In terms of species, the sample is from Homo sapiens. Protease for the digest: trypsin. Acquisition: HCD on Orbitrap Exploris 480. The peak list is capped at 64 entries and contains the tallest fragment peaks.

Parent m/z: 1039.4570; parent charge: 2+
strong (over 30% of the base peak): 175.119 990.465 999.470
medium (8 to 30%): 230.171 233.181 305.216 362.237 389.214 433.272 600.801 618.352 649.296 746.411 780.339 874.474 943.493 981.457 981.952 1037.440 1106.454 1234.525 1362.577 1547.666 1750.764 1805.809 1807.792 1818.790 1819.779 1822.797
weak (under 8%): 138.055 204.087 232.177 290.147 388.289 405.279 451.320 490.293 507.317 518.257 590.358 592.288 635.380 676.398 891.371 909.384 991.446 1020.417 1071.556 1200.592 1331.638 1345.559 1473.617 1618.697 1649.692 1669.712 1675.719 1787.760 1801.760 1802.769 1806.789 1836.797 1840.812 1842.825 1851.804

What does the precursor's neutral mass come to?
The m/z less the proton mass (1.00728), all multiplied by 2, is 2076.899 Da.

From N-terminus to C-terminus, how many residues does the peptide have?
Length: 15 residues.

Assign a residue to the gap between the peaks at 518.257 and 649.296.
They sit 131.039 apart, and that matches methionine (M) (residue mass 131.040).

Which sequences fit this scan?
(tmtpro)-GAGQQQS(ph)QEMMEVDR
Estimated confidence: 99%

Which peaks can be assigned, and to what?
{"175.119": "y1 +R", "290.147": "y2 +D", "389.214": "y3 +V", "518.257": "y4 +E", "649.296": "y5 +M", "780.339": "y6 +M", "909.384": "y7 +E", "1037.440": "y8 +Q", "362.237": "b1 +(tmtpro)-G", "433.272": "b2 +A", "490.293": "b3 +G", "618.352": "b4 +Q", "746.411": "b5 +Q", "874.474": "b6 +Q", "891.371": "y7-H2O", "1020.417": "y8-NH3", "1106.454": "y9-H3PO4", "1234.525": "y10-H3PO4", "1362.577": "y11-H3PO4", "1547.666": "y13-H3PO4", "1618.697": "y14-H3PO4", "943.493": "b7-H3PO4", "1071.556": "b8-H3PO4", "1200.592": "b9-H3PO4", "1331.638": "b10-H3PO4", "1805.809": "b14-H3PO4", "405.279": "a2", "590.358": "a4", "990.465": "p-H3PO4++", "305.216": "whole tag"}